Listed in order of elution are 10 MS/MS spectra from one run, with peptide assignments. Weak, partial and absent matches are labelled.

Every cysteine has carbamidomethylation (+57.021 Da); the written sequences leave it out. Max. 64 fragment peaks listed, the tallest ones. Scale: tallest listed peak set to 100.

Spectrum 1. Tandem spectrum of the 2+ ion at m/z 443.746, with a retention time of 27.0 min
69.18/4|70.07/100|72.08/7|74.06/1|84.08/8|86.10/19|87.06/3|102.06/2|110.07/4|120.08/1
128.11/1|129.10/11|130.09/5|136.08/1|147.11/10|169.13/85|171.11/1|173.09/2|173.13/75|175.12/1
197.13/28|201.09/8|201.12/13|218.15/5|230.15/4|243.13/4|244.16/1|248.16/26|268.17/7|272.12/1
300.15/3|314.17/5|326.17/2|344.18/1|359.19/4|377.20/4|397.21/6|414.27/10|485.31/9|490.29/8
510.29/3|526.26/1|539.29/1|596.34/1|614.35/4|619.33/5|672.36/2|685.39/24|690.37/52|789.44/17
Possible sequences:
- PVAELETK (prob. 99%)
Formula: C39H67N9O14
Monoisotopic mass: 885.4807 Da
Order not fixed by the main ion series: none
Peak identities: immonium P (70.07) | immonium V (72.08) | immonium T (74.06) | immonium K-NH3 (84.08) | immonium L/I (86.10) | immonium E (102.06) | y1-H2O (129.10) | y1-NH3 (130.09) | y1 (147.11) | a2 (169.13) | int(VA) (171.11) | int(AE-CO) (173.09) | b2 (197.13) | int(AE) (201.09) | y2-H2O (230.15) | int(EL) (243.13) | y2 (248.16) | b3 (268.17) | int(VAE) (300.15) | int(AEL) (314.17) | int(LET-H2O) (326.17) | int(LET) (344.18) | y3-H2O (359.19) | y3 (377.20) | b4 (397.21) | y4 (490.29) | b5 (510.29) | y5 (619.33) | y6-H2O (672.36) | y6 (690.37) | y7 (789.44)

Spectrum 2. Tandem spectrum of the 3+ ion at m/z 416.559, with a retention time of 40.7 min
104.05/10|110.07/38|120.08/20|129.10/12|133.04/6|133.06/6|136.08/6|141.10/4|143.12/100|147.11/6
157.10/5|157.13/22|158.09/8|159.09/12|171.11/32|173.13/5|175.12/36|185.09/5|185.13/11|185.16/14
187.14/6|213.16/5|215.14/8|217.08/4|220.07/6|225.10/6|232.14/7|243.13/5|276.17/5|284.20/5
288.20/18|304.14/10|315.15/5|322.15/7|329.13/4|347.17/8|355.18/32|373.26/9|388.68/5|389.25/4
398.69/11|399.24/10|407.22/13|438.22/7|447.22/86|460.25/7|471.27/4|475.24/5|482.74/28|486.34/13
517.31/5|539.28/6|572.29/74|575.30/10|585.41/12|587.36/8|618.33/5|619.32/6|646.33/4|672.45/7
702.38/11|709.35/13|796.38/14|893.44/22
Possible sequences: unidentified

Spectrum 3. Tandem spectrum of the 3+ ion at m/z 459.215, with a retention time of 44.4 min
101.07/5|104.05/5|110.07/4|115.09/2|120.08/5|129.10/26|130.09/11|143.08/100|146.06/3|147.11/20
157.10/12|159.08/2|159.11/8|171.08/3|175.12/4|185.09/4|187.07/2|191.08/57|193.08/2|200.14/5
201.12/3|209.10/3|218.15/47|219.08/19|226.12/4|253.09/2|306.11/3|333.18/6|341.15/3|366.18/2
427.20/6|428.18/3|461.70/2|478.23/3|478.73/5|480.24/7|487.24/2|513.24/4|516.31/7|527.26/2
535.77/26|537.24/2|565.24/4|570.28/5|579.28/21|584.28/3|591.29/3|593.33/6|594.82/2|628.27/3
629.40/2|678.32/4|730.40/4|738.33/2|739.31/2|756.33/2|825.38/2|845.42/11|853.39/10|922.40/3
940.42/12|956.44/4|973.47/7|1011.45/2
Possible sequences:
- SMSPQDHLFDAK (prob. 99%)
Formula: C59H90N16O20S
Monoisotopic mass: 1374.6238 Da
Order not fixed by the main ion series: S1-M2, D6-H7
Peak identities: immonium Q (101.07) | immonium M (104.05) | immonium H (110.07) | immonium F (120.08) | y1-H2O (129.10) | y1-NH3 (130.09) | y1 (147.11) | int(SP-CO) (157.10) | int(DA-CO) (159.08) | int(SP) (185.09) | int(DA) (187.07) | a2 (191.08) | y2-H2O (200.14) | y2-NH3 (201.12) | y2 (218.15) | b2 (219.08) | int(PQ) (226.12) | int(DH) (253.09) | b3 (306.11) | y3 (333.18) | int(PQD) (341.15) | int(DHL) (366.18) | int(SPQD) (428.18) | y8-H2O(2+) (478.23) | y8-NH3(2+) (478.73) | y4 (480.24) | y8(2+) (487.24) | int(DHLF) (513.24) | y9-NH3(2+) (527.26) | y9(2+) (535.77) | y10-H2O(2+) (570.28) | y10(2+) (579.28) | int(PQDHL) (591.29) | y5 (593.33) | y7 (845.42) | y8-NH3 (956.44) | y8 (973.47)

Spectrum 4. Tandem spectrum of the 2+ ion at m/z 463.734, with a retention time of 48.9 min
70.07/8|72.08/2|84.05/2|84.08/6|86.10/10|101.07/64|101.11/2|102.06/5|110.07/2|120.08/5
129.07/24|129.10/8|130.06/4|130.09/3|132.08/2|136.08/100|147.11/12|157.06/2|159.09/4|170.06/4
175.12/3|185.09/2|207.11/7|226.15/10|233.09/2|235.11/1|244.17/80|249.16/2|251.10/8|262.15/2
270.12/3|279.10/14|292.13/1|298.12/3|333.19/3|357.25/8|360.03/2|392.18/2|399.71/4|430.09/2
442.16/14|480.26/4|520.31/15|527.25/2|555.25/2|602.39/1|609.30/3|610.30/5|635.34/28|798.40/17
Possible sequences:
- GAYDYLPK (prob. 99%)
Formula: C44H63N9O13
Monoisotopic mass: 925.4545 Da
Order not fixed by the main ion series: G1-A2
Peak identities: immonium P (70.07) | immonium K-NH3 (84.08) | immonium L/I (86.10) | a2 (101.07) | immonium K (101.11) | b2 (129.07) | y1-H2O (129.10) | y1-NH3 (130.09) | immonium Y (136.08) | y1 (147.11) | int(AY-CO) (207.11) | y2-H2O (226.15) | int(AY) (235.11) | y2 (244.17) | int(YD-CO) (251.10) | int(YD) (279.10) | b3 (292.13) | y3 (357.25) | int(DYL) (392.18) | y6(2+) (399.71) | int(YDY) (442.16) | y4 (520.31) | int(YDYL) (555.25) | y5 (635.34) | y6 (798.40)

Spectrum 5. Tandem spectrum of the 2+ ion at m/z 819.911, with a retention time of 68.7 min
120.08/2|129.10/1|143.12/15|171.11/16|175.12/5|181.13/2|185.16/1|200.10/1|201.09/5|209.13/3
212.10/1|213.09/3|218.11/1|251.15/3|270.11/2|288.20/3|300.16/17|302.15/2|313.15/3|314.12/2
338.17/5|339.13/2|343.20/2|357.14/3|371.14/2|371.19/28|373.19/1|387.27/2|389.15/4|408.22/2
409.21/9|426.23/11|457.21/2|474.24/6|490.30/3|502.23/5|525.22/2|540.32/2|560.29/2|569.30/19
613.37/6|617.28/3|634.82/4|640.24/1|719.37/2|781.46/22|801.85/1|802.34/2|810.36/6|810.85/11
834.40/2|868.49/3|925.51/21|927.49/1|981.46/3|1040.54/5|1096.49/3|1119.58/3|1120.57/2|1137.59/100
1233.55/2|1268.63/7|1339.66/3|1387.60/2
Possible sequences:
- GIEAMPDGSPAPQ(deam)VLR (prob. 98%)
Formula: C70H115N19O24S
Monoisotopic mass: 1637.8083 Da
Order not fixed by the main ion series: G1-I2, P10-A11, P12-Q13
Peak identities: a2 (143.12) | b2 (171.11) | y1 (175.12) | int(EA) (201.09) | int(PD) (213.09) | int(PDG) (270.11) | y2 (288.20) | b3 (300.16) | int(GSPA) (313.15) | a4 (343.20) | int(PDGS) (357.14) | b4 (371.19) | y3 (387.27) | y8-NH3(2+) (426.23) | a5 (474.24) | b5 (502.23) | y11-H2O(2+) (560.29) | y11(2+) (569.30) | y5 (613.37) | y12(2+) (634.82) | y7 (781.46) | y8 (868.49) | y9 (925.51) | y10 (1040.54) | y11-H2O (1119.58) | y11-NH3 (1120.57) | y11 (1137.59) | y12 (1268.63) | y13 (1339.66)

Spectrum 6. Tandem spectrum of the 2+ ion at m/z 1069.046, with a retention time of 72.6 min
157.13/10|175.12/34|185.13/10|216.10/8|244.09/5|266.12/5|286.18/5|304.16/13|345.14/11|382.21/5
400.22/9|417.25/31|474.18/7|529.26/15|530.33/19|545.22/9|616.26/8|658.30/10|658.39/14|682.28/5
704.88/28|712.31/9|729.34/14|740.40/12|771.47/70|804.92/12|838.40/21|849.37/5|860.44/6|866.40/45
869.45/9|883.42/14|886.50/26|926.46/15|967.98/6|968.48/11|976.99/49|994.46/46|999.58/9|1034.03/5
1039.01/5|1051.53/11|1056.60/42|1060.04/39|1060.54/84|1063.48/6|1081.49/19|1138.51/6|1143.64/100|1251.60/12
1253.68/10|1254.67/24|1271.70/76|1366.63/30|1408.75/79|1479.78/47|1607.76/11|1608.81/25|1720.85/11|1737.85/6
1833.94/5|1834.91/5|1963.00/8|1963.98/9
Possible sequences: no reliable match

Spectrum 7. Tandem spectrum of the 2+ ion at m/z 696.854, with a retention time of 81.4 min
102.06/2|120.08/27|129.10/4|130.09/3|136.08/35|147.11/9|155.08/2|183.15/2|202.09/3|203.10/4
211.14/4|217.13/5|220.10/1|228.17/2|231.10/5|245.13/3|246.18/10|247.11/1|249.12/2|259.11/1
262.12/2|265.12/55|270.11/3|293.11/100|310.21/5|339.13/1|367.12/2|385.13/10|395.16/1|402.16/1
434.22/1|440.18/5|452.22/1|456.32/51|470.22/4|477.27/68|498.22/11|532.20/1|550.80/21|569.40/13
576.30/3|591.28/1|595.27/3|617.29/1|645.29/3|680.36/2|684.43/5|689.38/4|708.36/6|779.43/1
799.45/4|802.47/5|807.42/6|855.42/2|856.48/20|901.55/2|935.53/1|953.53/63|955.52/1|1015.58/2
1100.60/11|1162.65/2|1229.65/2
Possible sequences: unassigned

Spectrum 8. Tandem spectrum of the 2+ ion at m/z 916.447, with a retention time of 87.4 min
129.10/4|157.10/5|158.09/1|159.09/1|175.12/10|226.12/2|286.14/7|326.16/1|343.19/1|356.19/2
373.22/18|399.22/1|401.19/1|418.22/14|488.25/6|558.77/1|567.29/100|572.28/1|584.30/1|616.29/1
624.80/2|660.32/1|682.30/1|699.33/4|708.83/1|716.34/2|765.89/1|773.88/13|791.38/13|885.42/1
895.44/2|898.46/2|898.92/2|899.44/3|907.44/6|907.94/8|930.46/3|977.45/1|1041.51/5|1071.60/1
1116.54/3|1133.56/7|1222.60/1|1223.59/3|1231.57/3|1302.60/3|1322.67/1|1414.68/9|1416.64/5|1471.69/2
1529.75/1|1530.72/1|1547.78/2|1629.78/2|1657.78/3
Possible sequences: none found

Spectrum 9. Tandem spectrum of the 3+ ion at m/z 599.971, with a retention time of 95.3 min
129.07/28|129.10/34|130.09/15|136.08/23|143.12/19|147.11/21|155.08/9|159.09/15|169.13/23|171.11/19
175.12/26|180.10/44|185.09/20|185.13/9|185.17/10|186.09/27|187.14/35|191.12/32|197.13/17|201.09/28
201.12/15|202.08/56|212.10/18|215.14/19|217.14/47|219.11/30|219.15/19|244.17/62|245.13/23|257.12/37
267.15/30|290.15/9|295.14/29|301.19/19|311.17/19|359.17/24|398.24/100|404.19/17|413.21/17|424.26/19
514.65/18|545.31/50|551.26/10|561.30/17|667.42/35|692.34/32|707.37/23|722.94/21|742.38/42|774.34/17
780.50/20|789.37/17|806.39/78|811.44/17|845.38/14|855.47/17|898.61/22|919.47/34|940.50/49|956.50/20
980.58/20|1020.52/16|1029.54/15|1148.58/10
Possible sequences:
- AGQFFVGATLNMYPGPK (prob. 90%)
Formula: C84H124N20O22S
Monoisotopic mass: 1796.8920 Da
Order not fixed by the main ion series: A1-G2, G7-A8
Peak identities: b2 (129.07) | y1-H2O (129.10) | y1-NH3 (130.09) | immonium Y (136.08) | y1 (147.11) | y2 (244.17) | b3 (257.12) | y3 (301.19) | y4 (398.24) | b4 (404.19) | b5 (551.26) | y5 (561.30) | y6 (692.34) | y7-NH3 (789.37) | y7 (806.39) | y8 (919.47) | y9 (1020.52) | y11 (1148.58)

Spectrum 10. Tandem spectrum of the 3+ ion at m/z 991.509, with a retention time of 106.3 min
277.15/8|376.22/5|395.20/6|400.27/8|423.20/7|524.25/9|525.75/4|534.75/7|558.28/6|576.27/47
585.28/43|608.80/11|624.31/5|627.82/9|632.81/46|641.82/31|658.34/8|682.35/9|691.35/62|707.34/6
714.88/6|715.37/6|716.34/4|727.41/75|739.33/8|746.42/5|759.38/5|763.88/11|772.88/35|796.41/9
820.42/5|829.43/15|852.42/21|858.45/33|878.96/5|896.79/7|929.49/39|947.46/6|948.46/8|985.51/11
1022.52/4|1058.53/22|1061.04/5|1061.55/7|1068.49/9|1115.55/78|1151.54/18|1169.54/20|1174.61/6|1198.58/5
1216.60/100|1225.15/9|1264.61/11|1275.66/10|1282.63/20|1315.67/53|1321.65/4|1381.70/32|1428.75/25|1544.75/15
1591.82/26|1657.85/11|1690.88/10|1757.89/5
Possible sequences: none found

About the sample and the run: organism=Methylocystis hydrogenophila. Recorded for this sample: strain: SC2; material: cells. Enzyme: trypsin. Measurements were performed with Q Exactive as the instrument.